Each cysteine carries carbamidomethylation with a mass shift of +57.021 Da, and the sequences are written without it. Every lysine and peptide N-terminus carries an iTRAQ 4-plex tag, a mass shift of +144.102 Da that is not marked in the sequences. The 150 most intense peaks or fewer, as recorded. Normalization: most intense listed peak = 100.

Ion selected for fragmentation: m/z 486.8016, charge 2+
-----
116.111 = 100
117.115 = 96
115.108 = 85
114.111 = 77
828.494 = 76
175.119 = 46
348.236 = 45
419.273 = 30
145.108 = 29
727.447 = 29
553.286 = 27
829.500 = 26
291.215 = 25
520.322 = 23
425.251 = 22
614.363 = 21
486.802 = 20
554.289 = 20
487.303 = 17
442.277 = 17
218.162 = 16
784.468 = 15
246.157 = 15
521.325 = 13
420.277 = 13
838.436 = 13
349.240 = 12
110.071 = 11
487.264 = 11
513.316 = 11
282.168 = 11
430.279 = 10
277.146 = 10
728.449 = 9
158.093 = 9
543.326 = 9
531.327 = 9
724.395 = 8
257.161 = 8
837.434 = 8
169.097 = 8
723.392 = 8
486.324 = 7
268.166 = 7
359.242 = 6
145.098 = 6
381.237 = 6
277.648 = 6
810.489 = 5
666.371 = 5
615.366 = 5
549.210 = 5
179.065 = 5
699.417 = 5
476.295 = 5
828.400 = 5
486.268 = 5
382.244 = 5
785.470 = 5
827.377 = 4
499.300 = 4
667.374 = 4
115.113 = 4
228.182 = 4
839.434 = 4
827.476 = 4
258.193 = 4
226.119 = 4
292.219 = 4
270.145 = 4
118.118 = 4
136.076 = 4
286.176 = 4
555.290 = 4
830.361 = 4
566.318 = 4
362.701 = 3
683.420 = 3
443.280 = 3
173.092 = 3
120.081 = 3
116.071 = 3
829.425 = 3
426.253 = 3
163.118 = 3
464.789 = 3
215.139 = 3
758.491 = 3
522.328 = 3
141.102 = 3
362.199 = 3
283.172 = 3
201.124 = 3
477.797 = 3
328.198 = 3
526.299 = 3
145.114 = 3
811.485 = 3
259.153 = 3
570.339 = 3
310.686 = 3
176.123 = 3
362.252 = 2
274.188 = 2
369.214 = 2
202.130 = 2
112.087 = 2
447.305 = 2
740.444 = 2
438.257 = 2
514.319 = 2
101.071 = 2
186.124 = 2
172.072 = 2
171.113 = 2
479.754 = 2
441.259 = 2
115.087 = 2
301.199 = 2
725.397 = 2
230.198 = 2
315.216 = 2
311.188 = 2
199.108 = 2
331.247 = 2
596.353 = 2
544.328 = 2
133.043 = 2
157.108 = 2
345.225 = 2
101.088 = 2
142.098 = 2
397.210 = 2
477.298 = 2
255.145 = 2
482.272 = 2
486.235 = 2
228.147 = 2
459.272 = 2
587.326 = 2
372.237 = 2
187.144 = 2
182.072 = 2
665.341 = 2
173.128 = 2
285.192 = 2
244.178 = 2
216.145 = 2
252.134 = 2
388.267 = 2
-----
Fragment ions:
175.119 y1+
274.188 y2+
345.225 y3+
442.277 y4+
543.326 y5+
614.363 y6+
727.447 y7+
246.157 b1+
359.242 b2+
430.279 b3+
531.327 b4+
699.417 b6+
157.108 y1-H2O+
158.093 y1-NH3+
257.161 y2-NH3+
328.198 y3-NH3+
425.251 y4-NH3+
526.299 y5-NH3+
596.353 y6-H2O+
513.316 b4-H2O+
218.162 a1+
331.247 a2+
477.797 parent-H2O++
486.802 parent++
252.134 internal ATP-H2O
268.166 internal PAV
270.145 internal ATP
286.176 internal LAT
369.214 internal TPAV
112.087 Imm-R-NH3
145.108 cleaved tag
114.111 reporter ion
115.108 reporter ion
115.113 reporter ion
116.111 reporter ion
117.115 reporter ion
118.118 reporter ion isotope
176.123 y1+ isotope
426.253 y4-NH3+ isotope
443.280 y4+ isotope
487.303 parent++ isotope
514.319 b4-H2O+ isotope
544.328 y5+ isotope
615.366 y6+ isotope
728.449 y7+ isotope
Sequence: TLATPAVR [very strong, 99%]
Mods: only the fixed ones; Chemical formula: C40[13C]3H77N12[15N]O12; Theoretical neutral mass: 971.5886 Da; Precursor mass error: +0.1 ppm; Backbone bonds with an ion: 7 of 7; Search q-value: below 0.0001; Protein: Lipoamide acyltransferase component of branched-chain alpha-keto acid dehydrogenase complex, mitochondrial (Dbt, P53395); Taxon: Mus musculus; Order taken from the database: none

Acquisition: Species of origin: Mus musculus. Conditions of this sample: material: sperm; itraq mix: Cmtm4 knockout and wild type. Proteins were cut into peptides with trypsin. The instrument used was Q Exactive.